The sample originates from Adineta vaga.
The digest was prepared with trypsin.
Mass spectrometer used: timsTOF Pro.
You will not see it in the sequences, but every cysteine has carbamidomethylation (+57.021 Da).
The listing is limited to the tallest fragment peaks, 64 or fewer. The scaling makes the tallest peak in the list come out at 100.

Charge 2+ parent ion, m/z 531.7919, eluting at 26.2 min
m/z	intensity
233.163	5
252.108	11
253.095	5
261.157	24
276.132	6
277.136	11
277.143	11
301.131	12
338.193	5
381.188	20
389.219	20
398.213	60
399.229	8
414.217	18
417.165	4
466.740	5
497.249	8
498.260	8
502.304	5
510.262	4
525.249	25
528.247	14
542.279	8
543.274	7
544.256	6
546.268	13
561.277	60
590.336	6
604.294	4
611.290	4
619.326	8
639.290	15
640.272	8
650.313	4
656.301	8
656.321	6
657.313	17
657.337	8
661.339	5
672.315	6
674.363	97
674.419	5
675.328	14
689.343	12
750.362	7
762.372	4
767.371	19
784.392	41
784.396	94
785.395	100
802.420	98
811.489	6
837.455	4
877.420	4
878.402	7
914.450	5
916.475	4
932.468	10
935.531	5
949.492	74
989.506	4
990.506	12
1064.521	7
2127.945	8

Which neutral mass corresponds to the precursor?
1061.569 Da, calculated as (m/z − 1.00728) × 2.

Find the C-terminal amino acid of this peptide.
Residue: lysine (K).

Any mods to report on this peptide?
No reportable modification.

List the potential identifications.
LFQLYHNK (prob. 0.99)

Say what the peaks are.
- 233.163: a2
- 252.108: int. HN
- 261.157: b2
- 276.132: int. FQ
- 301.131: int. YH
- 381.188: y3-NH3
- 389.219: b3
- 398.213: y3
- 414.217: int. LYH
- 466.740: y7-NH3²⁺
- 502.304: b4
- 544.256: y4-NH3
- 561.277: y4
- 657.337: y5-NH3
- 674.363: y5
- 785.395: b6-NH3
- 802.420: b6
- 916.475: b7
- 932.468: y7-NH3
- 949.492: y7

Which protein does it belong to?
Structural maintenance of chromosomes protein (EDS130_LOCUS8722, A0A813Y440, Adineta ricciae), residues 234 to 241 (other genes whose proteins hold it: 10).

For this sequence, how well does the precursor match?
Using the theoretical m/z of 531.7902, one obtains an error of +3.2 ppm.

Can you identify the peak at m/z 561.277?
m/z 561.277 is identified as y4, representing the last 4 residues (YHNK), charge 1+.